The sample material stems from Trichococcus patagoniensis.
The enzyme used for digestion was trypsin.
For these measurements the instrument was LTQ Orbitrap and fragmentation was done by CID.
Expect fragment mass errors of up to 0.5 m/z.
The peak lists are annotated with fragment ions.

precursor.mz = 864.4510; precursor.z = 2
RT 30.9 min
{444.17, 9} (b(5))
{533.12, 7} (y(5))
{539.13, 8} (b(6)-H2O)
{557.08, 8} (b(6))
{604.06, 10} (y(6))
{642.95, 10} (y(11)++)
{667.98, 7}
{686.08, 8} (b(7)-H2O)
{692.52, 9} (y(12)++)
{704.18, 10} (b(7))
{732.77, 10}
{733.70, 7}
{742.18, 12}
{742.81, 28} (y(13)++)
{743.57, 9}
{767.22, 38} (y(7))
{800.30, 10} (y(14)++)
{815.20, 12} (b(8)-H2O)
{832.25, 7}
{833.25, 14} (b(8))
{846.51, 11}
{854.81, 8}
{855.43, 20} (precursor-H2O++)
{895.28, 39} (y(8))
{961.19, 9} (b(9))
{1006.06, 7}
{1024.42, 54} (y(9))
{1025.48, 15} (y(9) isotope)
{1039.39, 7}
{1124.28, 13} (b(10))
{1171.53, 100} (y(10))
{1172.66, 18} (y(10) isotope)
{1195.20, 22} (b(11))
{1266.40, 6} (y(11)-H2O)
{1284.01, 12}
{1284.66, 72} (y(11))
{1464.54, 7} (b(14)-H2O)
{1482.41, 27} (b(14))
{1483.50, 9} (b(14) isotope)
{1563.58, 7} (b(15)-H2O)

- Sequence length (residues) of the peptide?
  16 residues in total.

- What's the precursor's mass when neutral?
  In daltons, 1726.887, from (m/z − 1.00728) × 2.

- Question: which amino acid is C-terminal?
  That is lysine (K).

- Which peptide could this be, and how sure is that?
  AGDTVLFEKYAGTEVK
Match probability: 0.99

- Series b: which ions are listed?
  b5, b6, b7, b8, b9, b10, b11 and b14.

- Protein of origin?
  Co-chaperonin GroES (groES, A0A2T5I8C8), residues 60 to 75.

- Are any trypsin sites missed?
  missed=1; after K9.